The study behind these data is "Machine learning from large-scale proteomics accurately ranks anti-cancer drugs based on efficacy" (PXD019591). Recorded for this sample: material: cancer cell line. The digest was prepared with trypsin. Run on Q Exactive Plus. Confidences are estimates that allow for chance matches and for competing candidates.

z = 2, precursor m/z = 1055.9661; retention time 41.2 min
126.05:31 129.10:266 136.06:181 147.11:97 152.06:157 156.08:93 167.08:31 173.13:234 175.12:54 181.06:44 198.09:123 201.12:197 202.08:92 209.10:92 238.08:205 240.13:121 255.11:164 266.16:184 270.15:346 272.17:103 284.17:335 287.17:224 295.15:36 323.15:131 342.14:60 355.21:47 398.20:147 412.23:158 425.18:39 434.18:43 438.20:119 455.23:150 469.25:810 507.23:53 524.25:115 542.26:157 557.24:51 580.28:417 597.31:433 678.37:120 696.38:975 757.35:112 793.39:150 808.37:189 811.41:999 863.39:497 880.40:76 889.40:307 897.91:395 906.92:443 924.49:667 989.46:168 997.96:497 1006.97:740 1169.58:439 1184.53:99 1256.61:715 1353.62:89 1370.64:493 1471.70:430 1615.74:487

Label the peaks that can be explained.
y1 +K: 147.11
y2 +H: 284.17
y3 +A: 355.21
y4 +G: 412.23
y5 +G: 469.25
y6 +Q: 597.31
y7 +V: 696.38
y8 +D: 811.41
y9 +L: 924.49
y11 +NM: 1169.58
y12 +S: 1256.61
y13 +N: 1370.64
y14 +T: 1471.70
y16 +GS: 1615.74
b2 +SL: 201.12
y1-H2O: 129.10
y2-H2O: 266.16
y6-NH3: 580.28
y8-H2O: 793.39
y13-NH3: 1353.62
y18-H3PO4 2+: 906.92
b3-H3PO4: 270.15
b4-H3PO4: 398.20
b5-H3PO4: 455.23
b6-H3PO4: 542.26
b8-H3PO4: 757.35
a2: 173.13
p-H3PO4 2+: 1006.97
int. NS: 202.08
int. AH: 209.10
int. GGAH: 323.15

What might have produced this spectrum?
SLS(ph)QGSTNSNMLDVQGGAHK (confidence 99%)

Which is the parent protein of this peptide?
Rap guanine nucleotide exchange factor 6 (RAPGEF6, Q8TEU7), residues 1068 to 1087.

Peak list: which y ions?
y1, y2, y3, y4, y5, y6, y7, y8, y9, y11, y12, y13, y14 and y16.

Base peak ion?
The identity of the m/z 811.41 peak is y8: the last 8 residues (DVQGGAHK), charge 1+.

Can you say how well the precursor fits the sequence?
Since the calculated m/z is 1055.9648, the error works out to +1.2 ppm.